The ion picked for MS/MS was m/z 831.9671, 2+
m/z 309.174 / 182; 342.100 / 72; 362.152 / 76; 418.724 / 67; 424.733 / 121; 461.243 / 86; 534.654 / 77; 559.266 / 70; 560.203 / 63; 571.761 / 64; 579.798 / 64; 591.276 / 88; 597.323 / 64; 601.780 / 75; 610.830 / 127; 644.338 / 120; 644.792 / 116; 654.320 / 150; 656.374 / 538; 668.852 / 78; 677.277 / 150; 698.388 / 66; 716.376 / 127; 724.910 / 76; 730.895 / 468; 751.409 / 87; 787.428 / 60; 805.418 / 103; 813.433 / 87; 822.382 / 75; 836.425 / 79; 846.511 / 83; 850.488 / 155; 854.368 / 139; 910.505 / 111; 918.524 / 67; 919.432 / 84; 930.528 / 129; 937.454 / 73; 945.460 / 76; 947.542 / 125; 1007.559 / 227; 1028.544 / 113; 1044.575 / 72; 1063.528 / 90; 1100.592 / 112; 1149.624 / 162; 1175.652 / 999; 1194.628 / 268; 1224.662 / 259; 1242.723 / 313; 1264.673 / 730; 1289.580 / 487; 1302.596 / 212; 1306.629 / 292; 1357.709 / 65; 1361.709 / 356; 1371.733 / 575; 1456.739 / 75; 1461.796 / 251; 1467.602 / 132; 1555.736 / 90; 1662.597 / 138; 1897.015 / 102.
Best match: PVPPPPAPPPPPTFALA
Estimated confidence: probable, 90%
Modified residues: none
Molecular formula: C83H123N17O19
Bond coverage: 6 of 16
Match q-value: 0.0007
Precursor neutral mass: 1661.920 Da
Fragment annotation:
656.374 b7
698.388 y7-H2O
850.488 b9
910.505 y9
947.542 b10
1007.559 y10
1044.575 b11
1175.652 y12
1224.662 b13-H2O
1371.733 b14-H2O

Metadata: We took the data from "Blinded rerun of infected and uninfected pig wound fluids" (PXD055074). Origin (species): Sus scrofa domesticus. Sample details: material: wound fluid from dressing; time: 24 hours post infection (day 1); extract: endogenous peptides (30 kDa filtrate). Digested with trypsin. The mass spectrometer used for acquisition was timsTOF HT.